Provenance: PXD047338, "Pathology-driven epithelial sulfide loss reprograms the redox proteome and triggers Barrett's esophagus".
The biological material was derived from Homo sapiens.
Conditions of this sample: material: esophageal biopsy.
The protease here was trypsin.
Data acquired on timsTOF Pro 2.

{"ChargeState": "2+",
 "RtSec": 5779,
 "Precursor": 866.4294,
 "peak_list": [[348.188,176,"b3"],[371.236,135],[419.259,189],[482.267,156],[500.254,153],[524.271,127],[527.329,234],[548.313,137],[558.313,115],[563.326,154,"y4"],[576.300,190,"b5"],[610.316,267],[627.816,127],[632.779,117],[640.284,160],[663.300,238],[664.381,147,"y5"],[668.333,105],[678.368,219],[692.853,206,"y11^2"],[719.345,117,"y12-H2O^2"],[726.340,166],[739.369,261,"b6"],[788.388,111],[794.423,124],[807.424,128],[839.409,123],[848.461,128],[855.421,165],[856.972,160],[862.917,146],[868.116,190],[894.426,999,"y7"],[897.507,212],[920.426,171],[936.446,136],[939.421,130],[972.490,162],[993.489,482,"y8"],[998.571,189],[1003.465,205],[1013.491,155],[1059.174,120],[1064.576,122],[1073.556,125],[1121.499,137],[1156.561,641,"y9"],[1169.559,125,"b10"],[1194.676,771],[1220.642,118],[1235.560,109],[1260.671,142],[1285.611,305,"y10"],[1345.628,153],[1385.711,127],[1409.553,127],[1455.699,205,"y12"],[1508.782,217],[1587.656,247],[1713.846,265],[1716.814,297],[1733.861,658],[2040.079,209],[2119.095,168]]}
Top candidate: YIAVEYVDDTQFLR (high)
Modifications: none; Molecular formula: C80H118N18O25; Mass error: -4.2 ppm; Matched intensity: 30%; Bonds covered: 8 of 13; Protein's organism: Homo sapiens; Measured neutral mass: 1730.844 Da